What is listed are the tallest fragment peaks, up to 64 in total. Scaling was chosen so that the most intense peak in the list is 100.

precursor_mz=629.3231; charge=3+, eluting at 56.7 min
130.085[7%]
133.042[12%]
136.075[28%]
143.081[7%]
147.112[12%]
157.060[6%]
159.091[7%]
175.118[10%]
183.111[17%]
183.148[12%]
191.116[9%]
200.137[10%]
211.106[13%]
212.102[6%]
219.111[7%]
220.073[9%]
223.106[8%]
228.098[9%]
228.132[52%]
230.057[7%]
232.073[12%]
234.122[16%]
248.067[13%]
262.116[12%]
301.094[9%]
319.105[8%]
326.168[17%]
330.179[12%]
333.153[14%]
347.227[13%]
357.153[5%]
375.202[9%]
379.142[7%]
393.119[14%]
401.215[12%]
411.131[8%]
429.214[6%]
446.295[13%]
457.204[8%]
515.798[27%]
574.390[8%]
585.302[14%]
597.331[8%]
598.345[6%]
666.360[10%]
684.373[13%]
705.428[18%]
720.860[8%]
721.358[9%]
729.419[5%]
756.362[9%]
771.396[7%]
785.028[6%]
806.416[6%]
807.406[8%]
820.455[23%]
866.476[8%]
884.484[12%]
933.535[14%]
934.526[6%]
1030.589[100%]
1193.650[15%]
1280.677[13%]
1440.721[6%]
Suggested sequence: INFAC(cam)SYPLDMKVSLK, 0.99
Formula: C85H136N20O24S2
Share of listed intensity explained: 75%
Source protein: Uromodulin (UMOD, P07911)
Location: 421-436
Taxon: Homo sapiens
Precursor neutral mass: 1884.947 Da
Explained peaks: 147.112 y1, 347.227 y3, 446.295 y4, 574.390 y5, 705.428 y6, 820.455 y7, 933.535 y8, 1030.589 y9, 515.798 y9(2+), 1193.650 y10, 597.331 y10(2+), 1280.677 y11, 1440.721 y12, 720.860 y12(2+), 228.132 b2, 375.202 b3, 130.085 y1-NH3, 211.106 b2-NH3, 429.214 b4-NH3, 200.137 a2, 191.116 internal FA-CO, 219.111 internal FA, 220.073 internal C(cam)S-CO, 230.057 internal C(cam)S-H2O, 232.073 internal AC(cam), 234.122 internal NF-CO, 248.067 internal C(cam)S, 262.116 internal NF, 301.094 internal AC(cam)S-H2O, 319.105 internal AC(cam)S, 326.168 internal PLD, 333.153 internal NFA, 379.142 internal FAC(cam), 393.119 internal C(cam)SY-H2O, 411.131 internal C(cam)SY, 585.302 internal PLDMK, 684.373 internal PLDMKV, 133.042 C(cam) immonium, 136.075 Y immonium, 721.358 y12(2+)+i

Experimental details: The sample was obtained from Homo sapiens. Urine samples processed on a 96-well MStern blot plate were analysed by proteomics to discover urinary biomarkers of ovarian cyst. Urine proteins processed on an MStern blot membrane plate, digested, analysed by LC-MS/MS on a Q Exactive with a 75 min gradient in DDA mode, 4 ul injection. The proteins had been digested by trypsin. Acquired with HCD fragmentation.